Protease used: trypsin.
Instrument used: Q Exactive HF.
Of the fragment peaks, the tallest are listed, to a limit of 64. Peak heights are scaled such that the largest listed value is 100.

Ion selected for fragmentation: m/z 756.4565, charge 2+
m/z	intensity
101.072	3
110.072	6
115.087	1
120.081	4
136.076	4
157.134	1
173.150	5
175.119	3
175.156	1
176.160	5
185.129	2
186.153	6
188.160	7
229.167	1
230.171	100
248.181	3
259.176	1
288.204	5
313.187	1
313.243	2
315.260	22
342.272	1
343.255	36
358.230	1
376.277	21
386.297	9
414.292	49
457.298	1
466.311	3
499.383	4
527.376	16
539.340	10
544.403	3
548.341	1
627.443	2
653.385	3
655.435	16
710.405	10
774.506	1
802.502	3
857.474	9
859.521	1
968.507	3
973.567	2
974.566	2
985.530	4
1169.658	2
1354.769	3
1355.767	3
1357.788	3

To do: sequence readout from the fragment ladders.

The precursor has m/z 756.4565 and charge 2+, which gives a neutral mass of 1510.898 Da.

y-ion ladder, read starting at the C-terminus, from H2O plus a proton (19.018):
y1 376.277: +357.259 = K(+229.16)
y2 539.340: +163.063 = Y
y3 653.385: +114.045 = N
y4 710.405: +57.020 = G
y5 857.474: +147.069 = F
y6 985.530: +128.056 = Q
y8 1169.658: +184.128 = a gap that may be A + L/I (this step gives no order)
End of the y ladder to MH+: 342.25 = L/I with the terminal +229.16

b series (read from the N-terminus; start 1.007, a proton):
b1 343.255: +342.248 = L/I with the terminal +229.16
b2 414.292: +71.037 = A
b3 527.376: +113.084 = L/I
b4 655.435: +128.059 = Q
b5 802.502: +147.067 = F
b6 859.521: +57.019 = G
b7 973.567: +114.046 = N
From the last b ion to the whole peptide (MH+ - H2O): 520.33 = a gap that may be K(+229.16) + Y (this step gives no order)

Assigned peptide [TMT6plex]-LAIQFGNYK[TMT6plex], theoretical mass 1510.891 Da. Note that the steps do not separate L from I.

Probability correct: 99%
Interpreted peaks: 376.277 = y1 | 539.340 = y2 | 653.385 = y3 | 710.405 = y4 | 857.474 = y5 | 985.530 = y6 | 1169.658 = y8 | 343.255 = b1 | 414.292 = b2 | 527.376 = b3 | 655.435 = b4 | 802.502 = b5 | 859.521 = b6 | 973.567 = b7 | 968.507 = y6-NH3 | 315.260 = a1 | 386.297 = a2 | 499.383 = a3 | 627.443 = a4 | 774.506 = a5 | 157.134 = int AI-CO | 185.129 = int AI | 313.187 = int AIQ | 101.072 = imm. Q | 120.081 = imm. F | 136.076 = imm. Y | 230.171 = tag ion | 974.566 = b7 13C